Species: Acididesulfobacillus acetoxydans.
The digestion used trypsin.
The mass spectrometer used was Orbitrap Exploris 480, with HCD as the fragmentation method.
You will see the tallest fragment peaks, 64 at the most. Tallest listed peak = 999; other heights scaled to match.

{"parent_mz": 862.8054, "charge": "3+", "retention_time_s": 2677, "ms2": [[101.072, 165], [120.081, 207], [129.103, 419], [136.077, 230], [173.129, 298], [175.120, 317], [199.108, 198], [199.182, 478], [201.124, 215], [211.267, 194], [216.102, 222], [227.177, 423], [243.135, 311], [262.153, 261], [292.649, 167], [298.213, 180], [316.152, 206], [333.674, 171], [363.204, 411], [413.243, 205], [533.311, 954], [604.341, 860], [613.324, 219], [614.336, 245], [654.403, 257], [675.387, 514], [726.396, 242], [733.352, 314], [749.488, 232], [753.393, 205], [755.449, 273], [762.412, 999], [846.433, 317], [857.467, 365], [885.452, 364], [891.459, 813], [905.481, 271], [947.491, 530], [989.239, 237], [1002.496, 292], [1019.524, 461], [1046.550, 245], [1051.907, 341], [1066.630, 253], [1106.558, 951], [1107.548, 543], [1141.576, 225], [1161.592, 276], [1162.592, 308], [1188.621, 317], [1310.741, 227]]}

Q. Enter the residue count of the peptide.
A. 25 amino acid residues.

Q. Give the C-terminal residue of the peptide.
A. It is arginine (R).

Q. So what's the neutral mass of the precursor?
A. With 1.00728 as the proton mass, (m/z − 1.00728) × 3 = 2585.394 Da.

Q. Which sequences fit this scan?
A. IIAWGLTPTLTAELSQESAAGLTSR
How sure: confident

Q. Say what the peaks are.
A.
175.120 y1
262.153 y2
363.204 y3
533.311 y5
604.341 y6
675.387 y7
762.412 y8
891.459 y9
1019.524 y10
1106.558 y11
227.177 b2
298.213 b3
654.403 b6
755.449 b7
1066.630 b10
1002.496 y10-NH3
199.182 a2
173.129 internal LS-CO
199.108 internal TP
201.124 internal LS
216.102 internal SQ
413.243 internal LTPT
613.324 internal PTLTAE
101.072 Q immonium
Probably mixed in: EILDSRGNPTIEVDVTLEDGSLGR (3+), giving b2 243.135, y7 733.352, y8 846.433, b8 885.452, y9 947.491, y10 1046.550, y11 1161.592